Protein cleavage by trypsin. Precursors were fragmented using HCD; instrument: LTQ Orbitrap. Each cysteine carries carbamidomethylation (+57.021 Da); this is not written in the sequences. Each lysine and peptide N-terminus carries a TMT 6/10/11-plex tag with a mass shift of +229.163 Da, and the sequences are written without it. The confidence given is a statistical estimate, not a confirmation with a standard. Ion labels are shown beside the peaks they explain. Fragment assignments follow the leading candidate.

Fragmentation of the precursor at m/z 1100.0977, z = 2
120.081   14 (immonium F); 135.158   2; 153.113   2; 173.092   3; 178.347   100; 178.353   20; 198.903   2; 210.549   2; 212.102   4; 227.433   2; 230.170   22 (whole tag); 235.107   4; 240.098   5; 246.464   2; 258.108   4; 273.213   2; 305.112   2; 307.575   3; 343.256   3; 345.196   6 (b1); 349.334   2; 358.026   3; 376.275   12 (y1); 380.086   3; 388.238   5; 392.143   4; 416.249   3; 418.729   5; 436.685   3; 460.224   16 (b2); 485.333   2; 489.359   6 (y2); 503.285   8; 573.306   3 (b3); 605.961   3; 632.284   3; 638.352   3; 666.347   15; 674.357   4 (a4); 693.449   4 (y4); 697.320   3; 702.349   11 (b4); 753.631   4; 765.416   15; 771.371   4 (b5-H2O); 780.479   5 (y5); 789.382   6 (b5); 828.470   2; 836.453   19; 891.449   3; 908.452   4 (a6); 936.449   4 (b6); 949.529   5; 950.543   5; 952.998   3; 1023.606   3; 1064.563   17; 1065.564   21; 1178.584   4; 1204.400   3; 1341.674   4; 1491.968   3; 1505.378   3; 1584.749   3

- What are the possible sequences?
  DDLESFQLEISGFLK
How sure: 0.99
Close rivals: none

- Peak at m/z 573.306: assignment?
  m/z 573.306: b3, the first 3 residues (DDL), charge 1+.

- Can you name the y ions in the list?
  y1, y2, y4 and y5.

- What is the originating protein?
  Protein FAM98B (FAM98B, Q52LJ0, Homo sapiens), residues 75 to 89 (not unique: other genes encoding it, 1).